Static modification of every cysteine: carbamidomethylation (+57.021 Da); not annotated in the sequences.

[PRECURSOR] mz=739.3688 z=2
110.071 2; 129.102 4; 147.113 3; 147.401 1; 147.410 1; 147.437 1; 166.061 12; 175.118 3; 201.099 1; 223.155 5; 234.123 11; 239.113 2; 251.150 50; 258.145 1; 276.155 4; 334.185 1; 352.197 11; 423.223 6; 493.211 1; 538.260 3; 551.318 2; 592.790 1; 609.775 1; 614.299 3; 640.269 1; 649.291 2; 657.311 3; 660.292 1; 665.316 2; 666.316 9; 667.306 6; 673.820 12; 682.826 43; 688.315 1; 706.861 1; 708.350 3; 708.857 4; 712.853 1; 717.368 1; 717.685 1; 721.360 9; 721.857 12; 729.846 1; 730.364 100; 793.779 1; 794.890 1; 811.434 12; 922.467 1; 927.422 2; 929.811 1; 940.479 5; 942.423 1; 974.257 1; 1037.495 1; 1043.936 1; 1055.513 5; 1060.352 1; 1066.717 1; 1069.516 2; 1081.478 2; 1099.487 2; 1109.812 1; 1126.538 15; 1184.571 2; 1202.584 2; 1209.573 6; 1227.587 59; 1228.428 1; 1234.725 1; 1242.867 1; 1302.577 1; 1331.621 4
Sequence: IHTGEEPYKFEK
Certainty: 0.99
Formula: C68H100N16O21
Share of listed intensity explained: 81%
Precursor neutral mass: 1476.723 Da
Residues whose order the peaks leave open: P7-Y8
Peak assignments: imm. H 110.071, y1-H2O 129.102, y1 147.113, a2 223.155, internal HT 239.113, b2 251.150, y2-H2O 258.145, y2 276.155, b3-H2O 334.185, b3 352.197, y3 423.223, b5 538.260, y4 551.318, b10-H2O++ 592.790, y10++ 614.299, b6-H2O 649.291, b11-H2O++ 657.311, b11++ 666.316, b6 667.306, y11-H2O++ 673.820, y11++ 682.826, prec-H2O++ 730.364, y6 811.434, y7-H2O 922.467, b8 927.422, y7 940.479, b9-H2O 1037.495, b9 1055.513, y8 1069.516, y9 1126.538, b10-H2O 1184.571, b10 1202.584, y10-H2O 1209.573, y10 1227.587, b11 1331.621

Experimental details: Experimental condition: run type: standard. MS2 fragmentation method: HCD. Sample: chemically synthesised peptides.